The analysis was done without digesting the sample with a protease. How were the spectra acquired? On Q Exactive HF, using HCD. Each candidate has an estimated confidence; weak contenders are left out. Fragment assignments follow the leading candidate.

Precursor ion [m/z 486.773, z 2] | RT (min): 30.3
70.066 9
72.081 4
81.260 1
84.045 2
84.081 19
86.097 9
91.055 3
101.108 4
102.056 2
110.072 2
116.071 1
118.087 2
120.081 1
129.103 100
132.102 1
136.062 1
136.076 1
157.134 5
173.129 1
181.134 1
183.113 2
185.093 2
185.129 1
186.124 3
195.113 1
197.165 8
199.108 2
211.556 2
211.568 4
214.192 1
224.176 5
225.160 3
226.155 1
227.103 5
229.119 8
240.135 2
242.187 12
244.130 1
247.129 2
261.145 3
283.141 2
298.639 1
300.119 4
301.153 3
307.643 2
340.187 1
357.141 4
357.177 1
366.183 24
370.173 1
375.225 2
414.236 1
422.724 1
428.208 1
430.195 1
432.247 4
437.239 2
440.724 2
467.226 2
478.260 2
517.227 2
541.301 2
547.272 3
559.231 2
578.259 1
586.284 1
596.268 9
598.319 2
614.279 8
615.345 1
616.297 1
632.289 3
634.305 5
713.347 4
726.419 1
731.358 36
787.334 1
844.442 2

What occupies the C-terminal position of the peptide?
Valine [V].

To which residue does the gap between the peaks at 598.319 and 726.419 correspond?
A residue mass of 128.095, that of lysine (K), matches the observed gap of 128.100.

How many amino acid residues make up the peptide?
Peptide length = 9 residues.

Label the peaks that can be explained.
{"70.066": "Imm-P", "72.081": "Imm-V", "84.045": "Imm-E-H2O", "84.081": "Imm-K-NH3", "86.097": "Imm-L/I", "101.108": "a1", "102.056": "Imm-E", "118.087": "y1", "214.192": "a2", "224.176": "b2-H2O", "225.160": "b2-NH3", "229.119": "y2-H2O", "242.187": "b2", "247.129": "y2", "300.119": "int(PSD)", "301.153": "int(DGK)", "357.141": "int(PSDG)", "357.177": "y7-H2O++", "366.183": "y7++", "375.225": "y3", "414.236": "y4-H2O", "422.724": "y8++", "430.195": "int(DGKE)", "432.247": "y4", "478.260": "p-NH3++", "541.301": "b5", "547.272": "y5", "598.319": "b6", "614.279": "int(PSDGKE)", "616.297": "y6-H2O", "634.305": "y6", "713.347": "y7-H2O", "726.419": "b7", "731.358": "y7", "844.442": "y8"}

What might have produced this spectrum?
KLPSDGKEV
Probability: 99%

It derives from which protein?
Tandem C2 domains nuclear protein (TC2N, Q8N9U0), residues 65 to 73.

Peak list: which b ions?
b2, b5, b6 and b7.